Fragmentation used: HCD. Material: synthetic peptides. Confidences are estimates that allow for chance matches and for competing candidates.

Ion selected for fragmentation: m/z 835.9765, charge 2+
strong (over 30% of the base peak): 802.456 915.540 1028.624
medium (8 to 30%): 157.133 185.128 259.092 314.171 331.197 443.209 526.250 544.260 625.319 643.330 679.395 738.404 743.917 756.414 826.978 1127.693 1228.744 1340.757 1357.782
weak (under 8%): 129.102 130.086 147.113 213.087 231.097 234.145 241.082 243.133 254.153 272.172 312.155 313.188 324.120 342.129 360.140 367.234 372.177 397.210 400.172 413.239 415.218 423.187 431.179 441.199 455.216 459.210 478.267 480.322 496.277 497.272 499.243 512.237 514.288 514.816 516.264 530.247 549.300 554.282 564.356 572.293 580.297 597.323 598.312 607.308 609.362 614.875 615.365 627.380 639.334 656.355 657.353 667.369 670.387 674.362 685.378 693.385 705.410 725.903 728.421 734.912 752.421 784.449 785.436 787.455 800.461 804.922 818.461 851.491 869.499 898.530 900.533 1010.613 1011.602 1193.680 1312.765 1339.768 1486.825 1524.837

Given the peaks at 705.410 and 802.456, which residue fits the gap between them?
The residue matching the gap of 97.046 is proline (P), residue mass 97.053.

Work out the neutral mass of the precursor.
In daltons, 1669.938, from (m/z − 1.00728) × 2.

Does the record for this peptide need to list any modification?
None.

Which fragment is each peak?
y1-H2O (129.102), y1-NH3 (130.086), y1 (147.113), a2 (157.133), b2 (185.128), int ET-H2O (213.087), int ET (231.097), y2 (234.145), int EE-H2O (241.082), int LE (243.133), int EE (259.092), y3-H2O (313.188), b3 (314.171), y3 (331.197), int EET-H2O (342.129), int EET (360.140), int LEE (372.177), a4 (415.218), b4 (443.209), int EETV (459.210), y4 (478.267), y9²⁺ (514.816), a5 (516.264), b5-H2O (526.250), b5 (544.260), y5 (549.300), y11²⁺ (614.875), b6-H2O (625.319), b6 (643.330), int PRAFPS (656.355), y12-H2O²⁺ (670.387), y12²⁺ (679.395), y6 (705.410), a7 (728.421), y13-H2O²⁺ (734.912), b7-H2O (738.404), y13²⁺ (743.917), b7 (756.414), y7-H2O (784.449), y7-NH3 (785.436), y14²⁺ (800.461), y7 (802.456), parent-H2O²⁺ (826.978), b8-H2O (851.491), b8 (869.499), y8 (915.540), y9-H2O (1010.613), y9-NH3 (1011.602), y9 (1028.624), y10 (1127.693), b11 (1193.680), y11 (1228.744), a12 (1312.765), y12-H2O (1339.768), b12 (1340.757), y12 (1357.782), y13 (1486.825), b14 (1524.837)

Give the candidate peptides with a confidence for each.
#1 ALEETVLIPRAFPSK - secure, 99%

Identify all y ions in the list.
y1, y2, y3, y4, y5, y6, y7, y8, y9, y10, y11, y12, y13 and y14.

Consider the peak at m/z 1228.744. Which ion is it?
m/z 1228.744 is y11: the last 11 residues (TVLIPRAFPSK), charge 1+.

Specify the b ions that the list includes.
b2, b3, b4, b5, b6, b7, b8, b11, b12 and b14.

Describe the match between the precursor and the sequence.
Theoretical m/z 835.9774; mass error -1.1 ppm.